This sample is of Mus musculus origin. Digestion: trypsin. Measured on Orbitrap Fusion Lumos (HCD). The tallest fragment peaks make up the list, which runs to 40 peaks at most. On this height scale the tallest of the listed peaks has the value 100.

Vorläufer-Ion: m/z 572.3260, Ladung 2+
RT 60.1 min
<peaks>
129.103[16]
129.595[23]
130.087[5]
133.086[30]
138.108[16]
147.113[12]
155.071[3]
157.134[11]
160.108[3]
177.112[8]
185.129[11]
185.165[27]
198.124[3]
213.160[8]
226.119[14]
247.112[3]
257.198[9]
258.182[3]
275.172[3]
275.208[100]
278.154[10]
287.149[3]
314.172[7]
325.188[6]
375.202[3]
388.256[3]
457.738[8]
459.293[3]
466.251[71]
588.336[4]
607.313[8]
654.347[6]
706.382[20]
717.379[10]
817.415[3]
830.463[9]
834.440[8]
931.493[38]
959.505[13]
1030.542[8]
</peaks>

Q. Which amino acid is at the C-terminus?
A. Lysine (K).

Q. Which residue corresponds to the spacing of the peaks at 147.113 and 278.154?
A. gap=131.041; residue=methionine (M); residue mass=131.040

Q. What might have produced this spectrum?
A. VIPQVTVEMK, 0.99

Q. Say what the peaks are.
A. 147.113 is y1+; 278.154 is y2+; 607.313 is y5+; 706.382 is y6+; 834.440 is y7+; 931.493 is y8+; 466.251 is y8++; 213.160 is b2+; 129.103 is y1-H2O+; 130.087 is y1-NH3+; 817.415 is y7-NH3+; 457.738 is y8-NH3++; 185.165 is a2+; 325.188 is internal PQV; 654.347 is internal PQVTVE
Looks chimeric with: LAELEEALQK [z=2] - 185.129 is b2+; 275.172 is y2+; 314.172 is b3+; 388.256 is y3+; 459.293 is y4+; 588.336 is y5+; 717.379 is y6+; 830.463 is y7+; 959.505 is y8+; 1030.542 is y9+